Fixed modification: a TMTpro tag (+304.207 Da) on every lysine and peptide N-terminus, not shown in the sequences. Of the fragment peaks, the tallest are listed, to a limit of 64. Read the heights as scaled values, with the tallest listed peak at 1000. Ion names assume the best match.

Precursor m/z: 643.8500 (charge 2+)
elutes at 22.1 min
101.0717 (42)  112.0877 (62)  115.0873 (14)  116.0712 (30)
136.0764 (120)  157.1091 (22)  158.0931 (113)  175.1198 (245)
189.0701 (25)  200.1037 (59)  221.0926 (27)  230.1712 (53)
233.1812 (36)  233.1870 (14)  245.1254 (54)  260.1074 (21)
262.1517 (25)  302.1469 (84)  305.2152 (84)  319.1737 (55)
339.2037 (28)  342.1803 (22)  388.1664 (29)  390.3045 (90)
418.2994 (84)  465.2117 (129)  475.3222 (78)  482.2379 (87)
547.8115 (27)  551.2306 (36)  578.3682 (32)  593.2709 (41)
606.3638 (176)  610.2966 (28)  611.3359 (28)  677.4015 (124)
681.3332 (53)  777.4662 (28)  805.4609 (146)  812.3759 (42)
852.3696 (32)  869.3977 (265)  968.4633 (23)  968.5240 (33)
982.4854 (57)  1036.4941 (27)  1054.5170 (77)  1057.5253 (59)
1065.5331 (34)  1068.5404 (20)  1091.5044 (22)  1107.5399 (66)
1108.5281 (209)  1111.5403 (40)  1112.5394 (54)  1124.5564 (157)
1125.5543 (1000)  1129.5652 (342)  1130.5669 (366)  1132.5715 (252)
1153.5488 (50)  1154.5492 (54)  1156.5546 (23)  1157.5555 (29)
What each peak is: y1 175.12, y2 262.15, y3 319.17, y4 482.24, y5 610.30, y6 681.33, y7 812.38, y8 869.40, b1 418.30, b2 475.32, b3 606.36, b4 677.40, b5 805.46, b6 968.52, y1-18 157.11, y1-17 158.09, y2-17 245.13, y3-17 302.15, y4-17 465.21, y5-17 593.27, y8-17 852.37, a1 390.30, a3 578.37, a5 777.47, int. GMA 260.11, int. GMAQ 388.17, Imm-Q 101.07, Imm-R-17 112.09, Imm-Y 136.08, cleaved tag 305.22
Candidate peptides: {"IGMAQYGSR": "99%"}
Elemental formula: C49[13C]7H92N14[15N]2O16S
Calculated monoisotopic mass: 1285.6773 Da
Error: +6.3 ppm
Share of listed intensity explained: 42%
Bond coverage: 8 of 8
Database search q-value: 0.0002
Protein: Collagen alpha-5(VI) chain (Col6a5, A6H584)
Position in protein: 1076-1084
Neutral mass: 1285.685 Da
Order not shown by the fragments: none

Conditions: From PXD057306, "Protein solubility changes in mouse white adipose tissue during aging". The sample was prepared from Mus musculus. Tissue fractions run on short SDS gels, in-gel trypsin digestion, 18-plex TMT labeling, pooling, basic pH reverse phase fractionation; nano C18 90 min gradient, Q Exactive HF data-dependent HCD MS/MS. Recorded for this sample: run type: fraction series; material: white adipose tissue; fraction: basic pH reverse phase fraction 34. The protein sample was treated with trypsin for digestion. Fragmentation: HCD; instrument: Q Exactive HF.